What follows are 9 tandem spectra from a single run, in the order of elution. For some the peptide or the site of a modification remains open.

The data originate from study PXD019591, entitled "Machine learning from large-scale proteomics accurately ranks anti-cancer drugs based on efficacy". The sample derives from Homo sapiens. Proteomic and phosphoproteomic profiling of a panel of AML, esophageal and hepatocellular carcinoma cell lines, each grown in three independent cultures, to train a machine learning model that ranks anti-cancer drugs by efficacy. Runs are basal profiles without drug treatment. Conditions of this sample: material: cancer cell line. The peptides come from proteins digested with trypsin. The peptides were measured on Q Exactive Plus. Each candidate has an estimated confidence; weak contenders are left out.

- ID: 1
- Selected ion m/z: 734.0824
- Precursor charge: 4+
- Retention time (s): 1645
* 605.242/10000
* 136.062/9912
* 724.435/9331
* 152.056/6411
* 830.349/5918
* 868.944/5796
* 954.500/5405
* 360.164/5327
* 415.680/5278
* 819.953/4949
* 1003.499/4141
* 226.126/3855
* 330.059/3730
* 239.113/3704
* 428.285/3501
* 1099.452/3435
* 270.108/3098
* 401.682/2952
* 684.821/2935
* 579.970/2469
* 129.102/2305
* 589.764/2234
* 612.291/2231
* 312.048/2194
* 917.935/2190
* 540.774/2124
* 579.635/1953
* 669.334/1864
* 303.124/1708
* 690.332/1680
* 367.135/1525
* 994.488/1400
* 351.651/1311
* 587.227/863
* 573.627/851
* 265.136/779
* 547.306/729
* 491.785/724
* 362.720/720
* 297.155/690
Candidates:
1. THNHDPQPGDPNSRPS[Phospho]S[Phospho]PKPAQPALK | tentative
2. THNHDPQPGDPNS[Phospho]RPSS[Phospho]PKPAQPALK | doubtful
3. THNHDPQPGDPNS[Phospho]RPS[Phospho]SPKPAQPALK | doubtful
Assignments under the best match: 129.102: y1-H2O; 239.113: b2; 270.108: internal PGD; 297.155: internal PAQ; 303.124: b5(2+); 351.651: b6(2+); 362.720: y7(2+); 367.135: internal NHD; 415.680: b7(2+); 428.285: y4; 587.227: b5-H2O; 605.242: b5; 612.291: y16(3+); 724.435: y7; 830.349: b7; 868.944: y16-H3PO4(2+); 917.935: y16(2+); 1003.499: y19-H3PO4(2+); 1099.452: b10

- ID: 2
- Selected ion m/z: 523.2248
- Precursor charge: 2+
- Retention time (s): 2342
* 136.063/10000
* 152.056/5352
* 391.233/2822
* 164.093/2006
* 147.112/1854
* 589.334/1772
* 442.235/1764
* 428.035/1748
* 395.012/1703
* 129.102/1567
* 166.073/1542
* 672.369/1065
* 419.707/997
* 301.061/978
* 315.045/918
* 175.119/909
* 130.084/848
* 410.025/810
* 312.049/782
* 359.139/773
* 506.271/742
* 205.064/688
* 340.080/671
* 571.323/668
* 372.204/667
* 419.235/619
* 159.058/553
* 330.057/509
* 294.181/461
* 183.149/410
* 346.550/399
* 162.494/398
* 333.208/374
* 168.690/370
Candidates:
1. M[Oxidation]GAT[Phospho]PTPFK | confident
Assignments: 129.102: y1-H2O; 130.084: y1-NH3; 147.112: y1; 205.064: b2; 294.181: y2; 359.139: b4-H3PO4; 372.204: y7-H3PO4(2+); 391.233: y3; 571.323: y5-H2O; 589.334: y5; 672.369: y6-H3PO4

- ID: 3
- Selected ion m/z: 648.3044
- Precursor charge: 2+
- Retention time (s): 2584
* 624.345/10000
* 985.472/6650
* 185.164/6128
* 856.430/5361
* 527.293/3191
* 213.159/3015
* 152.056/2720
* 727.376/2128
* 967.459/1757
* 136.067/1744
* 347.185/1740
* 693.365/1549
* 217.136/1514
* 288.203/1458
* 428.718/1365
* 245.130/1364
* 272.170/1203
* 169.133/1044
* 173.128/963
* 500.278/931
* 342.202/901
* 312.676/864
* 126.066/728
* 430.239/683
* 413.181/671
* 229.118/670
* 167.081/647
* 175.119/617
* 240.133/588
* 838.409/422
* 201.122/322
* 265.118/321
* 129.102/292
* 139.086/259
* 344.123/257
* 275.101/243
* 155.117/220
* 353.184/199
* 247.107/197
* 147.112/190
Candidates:
1. IVEYS[Phospho]PPSAPR | confident
Assignments: 175.119: y1; 185.164: a2; 201.122: internal VE-CO; 213.159: b2; 229.118: internal VE; 272.170: y2; 312.676: y6(2+); 342.202: b3; 347.185: y7-H3PO4(2+); 353.184: internal PPSA; 428.718: y8-H3PO4(2+); 430.239: y4; 527.293: y5; 624.345: y6; 693.365: y7-H3PO4; 856.430: y8-H3PO4; 985.472: y9-H3PO4

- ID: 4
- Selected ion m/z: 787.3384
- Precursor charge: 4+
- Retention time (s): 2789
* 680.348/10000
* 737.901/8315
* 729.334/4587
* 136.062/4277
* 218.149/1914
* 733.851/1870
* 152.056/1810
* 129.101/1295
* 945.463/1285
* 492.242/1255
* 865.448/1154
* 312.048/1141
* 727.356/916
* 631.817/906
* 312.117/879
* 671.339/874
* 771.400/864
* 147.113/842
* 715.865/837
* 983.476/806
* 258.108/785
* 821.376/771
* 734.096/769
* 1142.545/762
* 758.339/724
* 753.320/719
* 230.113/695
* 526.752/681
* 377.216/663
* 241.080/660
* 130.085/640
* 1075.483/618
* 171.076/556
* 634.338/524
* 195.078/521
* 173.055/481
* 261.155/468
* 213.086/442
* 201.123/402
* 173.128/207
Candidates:
1. QEASTGQS[Phospho]PEDHASLAPPLS[Phospho]PDHSSLEAK | tentative
2. QEAS[Phospho]TGQSPEDHASLAPPLS[Phospho]PDHSSLEAK | doubtful
3. QEAST[Phospho]GQSPEDHASLAPPLS[Phospho]PDHSSLEAK | doubtful
4. QEASTGQSPEDHAS[Phospho]LAPPLS[Phospho]PDHSSLEAK | doubtful
Assignments under the best match: 129.101: y1-H2O; 130.085: y1-NH3; 147.113: y1; 201.123: y2-NH3; 213.086: internal PD; 218.149: y2; 230.113: a2; 241.080: b2-NH3; 258.108: b2; 312.117: b3-NH3; 492.242: y9(2+); 526.752: y10-H3PO4(2+); 631.817: y12-H3PO4(2+); 634.338: y6; 680.348: y13-H3PO4(2+); 715.865: y14-H3PO4(2+); 729.334: y13(2+); 771.400: y7; 983.476: y9

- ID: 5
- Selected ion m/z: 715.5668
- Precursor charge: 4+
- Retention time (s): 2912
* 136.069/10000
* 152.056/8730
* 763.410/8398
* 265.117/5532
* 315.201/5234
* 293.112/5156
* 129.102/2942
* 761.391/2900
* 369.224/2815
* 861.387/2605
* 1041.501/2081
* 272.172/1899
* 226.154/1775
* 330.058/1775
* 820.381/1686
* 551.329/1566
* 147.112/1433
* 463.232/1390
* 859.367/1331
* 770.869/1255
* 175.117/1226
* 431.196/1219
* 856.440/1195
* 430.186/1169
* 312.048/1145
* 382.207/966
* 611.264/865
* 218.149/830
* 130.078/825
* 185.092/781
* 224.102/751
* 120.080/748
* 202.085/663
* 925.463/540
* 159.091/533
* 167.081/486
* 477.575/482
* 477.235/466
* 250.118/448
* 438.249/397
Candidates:
1. KPWTC[Carbamidomethyl]FPKPSNS[Phospho]QPTS[Phospho]PSLEDPAK | tentative
2. KPWTC[Carbamidomethyl]FPKPS[Phospho]NSQPTS[Phospho]PSLEDPAK | tentative
Assignments under the best match: 120.080: immonium F; 129.102: y1-H2O; 147.112: y1; 159.091: immonium W; 218.149: y2; 226.154: b2; 315.201: y3; 463.232: y9-H3PO4(2+); 770.869: b13-H3PO4(2+); 820.381: b6; 856.440: y8; 925.463: y9-H3PO4

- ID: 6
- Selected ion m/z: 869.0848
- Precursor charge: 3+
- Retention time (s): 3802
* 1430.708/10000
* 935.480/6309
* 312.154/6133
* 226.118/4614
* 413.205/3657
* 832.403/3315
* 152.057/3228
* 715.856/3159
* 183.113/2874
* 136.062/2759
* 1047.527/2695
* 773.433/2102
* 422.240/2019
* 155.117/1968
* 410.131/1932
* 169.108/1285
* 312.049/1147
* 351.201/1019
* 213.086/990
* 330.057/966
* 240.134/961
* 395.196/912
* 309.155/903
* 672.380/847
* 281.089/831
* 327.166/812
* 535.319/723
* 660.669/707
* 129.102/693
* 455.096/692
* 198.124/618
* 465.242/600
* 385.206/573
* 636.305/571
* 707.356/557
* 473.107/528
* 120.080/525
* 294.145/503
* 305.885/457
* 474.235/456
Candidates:
1. S[Phospho]LETPQPAASLPDNTMVTHLFQK | fairly confident
Assignments: 120.080: immonium F; 129.102: y1-H2O; 183.113: b2-H3PO4; 198.124: internal PQ-CO; 213.086: internal PD; 226.118: internal PQ; 240.134: internal PAA; 281.089: b2; 309.155: internal TPQ-H2O; 312.154: b3-H3PO4; 327.166: internal TPQ; 410.131: b3; 413.205: b4-H3PO4; 422.240: y3; 465.242: internal PQPAA; 535.319: y4; 672.380: y5; 715.856: y12(2+); 773.433: y6; 935.480: y17(2+); 1430.708: y12

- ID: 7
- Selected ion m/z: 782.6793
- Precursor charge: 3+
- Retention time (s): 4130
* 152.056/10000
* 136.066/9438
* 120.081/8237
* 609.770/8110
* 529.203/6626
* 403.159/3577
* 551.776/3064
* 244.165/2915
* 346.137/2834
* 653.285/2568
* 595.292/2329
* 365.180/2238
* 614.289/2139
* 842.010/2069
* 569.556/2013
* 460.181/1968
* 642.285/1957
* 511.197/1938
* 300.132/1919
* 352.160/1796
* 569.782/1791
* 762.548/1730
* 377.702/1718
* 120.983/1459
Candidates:
1. [Gln->pyro-Glu]-QSFGGSLFAYSPGGAHGMLSS[Phospho]PK | tentative
2. [Gln->pyro-Glu]-QSFGGSLFAYSPGGAHGMLS[Phospho]SPK | doubtful
3. [Gln->pyro-Glu]-QSFGGSLFAYS[Phospho]PGGAHGMLSSPK | doubtful
Assignments under the best match: 120.081: immonium F; 244.165: y2; 346.137: b3; 403.159: b4; 460.181: b5; 529.203: b6-H2O; 609.770: y12(2+); 642.285: b7-H2O; 653.285: y13(2+)

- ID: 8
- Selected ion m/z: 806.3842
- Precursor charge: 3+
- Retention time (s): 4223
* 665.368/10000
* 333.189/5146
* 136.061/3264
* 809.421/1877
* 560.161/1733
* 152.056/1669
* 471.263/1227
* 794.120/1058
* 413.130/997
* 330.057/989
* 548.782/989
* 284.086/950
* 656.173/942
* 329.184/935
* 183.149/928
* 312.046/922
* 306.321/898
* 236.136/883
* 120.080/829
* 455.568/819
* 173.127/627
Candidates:
1. LSLS[Phospho]PISLAESWEDGSPPPQAR | doubtful
2. LSLSPISLAES[Phospho]WEDGSPPPQAR | doubtful
3. LS[Phospho]LSPISLAESWEDGSPPPQAR | doubtful
4. LSLSPIS[Phospho]LAESWEDGSPPPQAR | doubtful
Assignments under the best match: 173.127: a2; 236.136: y4(2+); 333.189: y6(2+); 471.263: y4; 665.368: y6; 809.421: y8

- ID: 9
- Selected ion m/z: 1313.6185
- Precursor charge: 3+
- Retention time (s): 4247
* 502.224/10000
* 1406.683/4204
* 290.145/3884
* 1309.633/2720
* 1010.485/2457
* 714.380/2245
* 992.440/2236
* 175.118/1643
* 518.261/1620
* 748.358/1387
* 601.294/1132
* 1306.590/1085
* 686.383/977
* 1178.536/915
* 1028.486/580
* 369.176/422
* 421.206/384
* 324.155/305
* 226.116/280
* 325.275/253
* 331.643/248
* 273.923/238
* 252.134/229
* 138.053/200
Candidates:
1. LFGTS[Phospho]PATEAAPPPPEPVPAAEGPATVQSVEDFVPDDR | tentative
2. LFGTSPATEAAPPPPEPVPAAEGPAT[Phospho]VQSVEDFVPDDR | doubtful
3. LFGT[Phospho]SPATEAAPPPPEPVPAAEGPATVQSVEDFVPDDR | doubtful
Assignments under the best match: 175.118: y1; 290.145: y2; 324.155: internal PPE; 369.176: internal EAAP; 421.206: internal PPPE; 502.224: y4; 518.261: internal PPPPE; 601.294: y5; 748.358: y6; 992.440: y8; 1178.536: y10; 1306.590: y11